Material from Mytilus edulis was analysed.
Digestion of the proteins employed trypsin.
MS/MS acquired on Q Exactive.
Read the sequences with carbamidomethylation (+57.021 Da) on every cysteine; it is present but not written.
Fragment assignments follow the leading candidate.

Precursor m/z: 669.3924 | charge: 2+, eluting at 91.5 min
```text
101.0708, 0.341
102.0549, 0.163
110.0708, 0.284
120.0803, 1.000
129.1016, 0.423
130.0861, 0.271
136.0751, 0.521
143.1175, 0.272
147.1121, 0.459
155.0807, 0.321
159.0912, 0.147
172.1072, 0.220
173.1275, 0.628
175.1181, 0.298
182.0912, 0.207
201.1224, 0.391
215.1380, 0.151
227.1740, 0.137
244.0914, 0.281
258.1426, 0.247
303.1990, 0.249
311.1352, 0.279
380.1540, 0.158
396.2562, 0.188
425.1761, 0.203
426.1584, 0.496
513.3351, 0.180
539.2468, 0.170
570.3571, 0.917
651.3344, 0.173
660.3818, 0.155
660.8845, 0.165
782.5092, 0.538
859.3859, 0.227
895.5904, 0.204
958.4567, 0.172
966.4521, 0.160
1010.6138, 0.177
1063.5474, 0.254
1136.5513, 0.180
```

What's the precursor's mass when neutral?
First m/z − 1.00728, then × 2: 1336.770 Da.

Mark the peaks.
{"y(1) +K": 147.11, "y(3) +GV": 303.20, "y(5) +PL": 513.34, "y(6) +G": 570.36, "y(8) +LV": 782.51, "y(9) +I": 895.59, "y(10) +D": 1010.61, "y(1)-18": 129.10, "y(1)-17": 130.09, "b(2)-18": 182.09, "b(3)-17": 311.14, "b(4)-18": 425.18, "b(4)-17": 426.16, "b(5)-17": 539.25, "b(6)-18": 651.33, "a(1)": 101.07, "a(2)": 172.11, "precursor-18(2+)": 660.38, "precursor-17(2+)": 660.88, "internal GP": 155.08, "internal IL": 227.17, "internal QD": 244.09}

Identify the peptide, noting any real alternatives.
- QAQDILVGPLGVK: firm, 99%

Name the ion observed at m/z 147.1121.
The ion y(1) gives the peak at m/z 147.1121; it corresponds to the last residue (K), charge 1+.

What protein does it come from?
Glycogen debranching enzyme (MEDL_17032, A0A8S3R488), residues 1332 to 1344.